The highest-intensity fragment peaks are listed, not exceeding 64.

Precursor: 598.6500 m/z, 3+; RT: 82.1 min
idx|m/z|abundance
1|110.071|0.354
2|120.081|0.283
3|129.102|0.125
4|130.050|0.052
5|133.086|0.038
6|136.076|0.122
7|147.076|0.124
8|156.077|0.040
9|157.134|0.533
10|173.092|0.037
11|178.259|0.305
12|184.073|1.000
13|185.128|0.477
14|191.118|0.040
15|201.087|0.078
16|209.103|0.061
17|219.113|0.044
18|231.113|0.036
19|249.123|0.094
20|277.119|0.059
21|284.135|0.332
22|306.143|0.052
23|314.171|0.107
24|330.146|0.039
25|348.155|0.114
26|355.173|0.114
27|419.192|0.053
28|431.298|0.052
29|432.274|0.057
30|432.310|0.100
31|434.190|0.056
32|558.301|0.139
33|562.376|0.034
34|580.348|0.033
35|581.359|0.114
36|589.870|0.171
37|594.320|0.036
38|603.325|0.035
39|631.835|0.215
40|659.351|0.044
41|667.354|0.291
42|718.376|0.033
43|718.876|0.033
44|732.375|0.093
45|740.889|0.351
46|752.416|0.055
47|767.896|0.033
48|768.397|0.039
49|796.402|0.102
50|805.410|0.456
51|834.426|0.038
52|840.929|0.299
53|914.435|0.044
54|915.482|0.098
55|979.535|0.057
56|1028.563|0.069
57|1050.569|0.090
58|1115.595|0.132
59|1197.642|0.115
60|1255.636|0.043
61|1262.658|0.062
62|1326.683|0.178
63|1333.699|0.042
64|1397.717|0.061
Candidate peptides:
#1 LAEFAFSLYRQLAHQ 99%
Modifications: none
Chemical formula: C84H124N22O22
Monoisotopic mass: 1792.9261 Da
Error: +1.2 ppm
Intensity explained: 67%
Cleavages seen: 13 of 14
Protein match: Alpha-1-antitrypsin (SERPINA1, P01009)
Protein's organism: Homo sapiens
Precursor neutral mass: 1792.928 Da
Stretches of unproven order: R10-Q11
Fragment annotation: a2 157.134 | b2 185.128 | y13(2+) 805.410 | immonium H 110.071 | y12(2+) 740.889 | y2 284.135 | y14(2+) 840.929 | y11(2+) 667.354 | immonium F 120.081 | y10(2+) 631.835 | b11 1326.683 | y9(2+) 558.301 | y9 1115.595 | y1 147.076 | immonium Y 136.076 | internal AEF 348.155 | y3 355.173 | b3 314.171 | y13-H2O(2+) 796.402 | y7 915.482 | internal EF-CO 249.123 | y12-NH3(2+) 732.375 | internal AE 201.087 | y8 1028.563 | y10 1262.658 | internal AH 209.103 | internal EF 277.119 | y6 752.416 | internal AEFA 419.192 | internal AFS 306.143 | y1-NH3 130.050 | internal FA 219.113 | y11 1333.699 | internal FA-CO 191.118 | internal AEF-H2O 330.146 | internal AE-CO 173.092

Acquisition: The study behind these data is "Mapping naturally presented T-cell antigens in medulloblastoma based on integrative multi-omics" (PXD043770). Derived from Homo sapiens. Sample details: material: brain tumor tissue; clinical group: medulloblastoma; extract: HLA class II immunoprecipitation (Tü39 and L243). Prep note: protease digestion skipped. These are HCD spectra acquired on Orbitrap Fusion Lumos.